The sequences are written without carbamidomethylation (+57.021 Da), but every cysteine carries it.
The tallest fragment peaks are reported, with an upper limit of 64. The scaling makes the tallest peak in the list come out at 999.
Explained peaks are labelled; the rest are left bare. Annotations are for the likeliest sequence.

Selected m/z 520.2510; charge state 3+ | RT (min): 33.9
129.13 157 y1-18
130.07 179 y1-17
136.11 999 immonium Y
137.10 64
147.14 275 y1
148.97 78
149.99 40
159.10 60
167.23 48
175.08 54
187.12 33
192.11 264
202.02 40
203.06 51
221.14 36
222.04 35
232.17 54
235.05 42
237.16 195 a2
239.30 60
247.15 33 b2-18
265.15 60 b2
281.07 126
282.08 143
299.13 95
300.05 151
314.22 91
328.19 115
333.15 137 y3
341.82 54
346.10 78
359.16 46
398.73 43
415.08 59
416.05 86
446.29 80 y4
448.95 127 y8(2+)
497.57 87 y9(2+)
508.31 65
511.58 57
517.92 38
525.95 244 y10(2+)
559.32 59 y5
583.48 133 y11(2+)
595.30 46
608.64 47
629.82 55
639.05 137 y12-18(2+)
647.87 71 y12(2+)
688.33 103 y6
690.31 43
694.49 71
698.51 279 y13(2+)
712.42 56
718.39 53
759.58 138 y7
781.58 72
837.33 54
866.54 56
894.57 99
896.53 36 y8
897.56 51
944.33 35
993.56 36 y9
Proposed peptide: YTEDGPHAELLGEK 0.99
Chemical formula: C68H103N17O25 | Monoisotopic mass: 1557.7311 Da | Matched intensity: 55% | Backbone bonds with an ion: 12 of 13 | Protein match: 6-phosphogluconate dehydrogenase, decarboxylating (MSMEG_0002, A0QND7) | Residues: 89-102 | Protein's organism: Mycolicibacterium smegmatis | Order taken from the database: G12-E13

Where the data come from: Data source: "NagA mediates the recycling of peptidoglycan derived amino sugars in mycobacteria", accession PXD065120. The origin of the sample is Mycolicibacterium smegmatis. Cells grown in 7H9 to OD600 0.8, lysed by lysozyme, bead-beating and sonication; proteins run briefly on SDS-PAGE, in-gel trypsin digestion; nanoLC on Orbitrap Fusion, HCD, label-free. Sample details: material: whole cells; medium: Middlebrook 7H9; time: mid-exponential phase (OD600 0.8); genotype: nagA deletion mutant. The protease used was trypsin. Spectra from Orbitrap Fusion. Fragment m/z values are accurate only to about 0.5.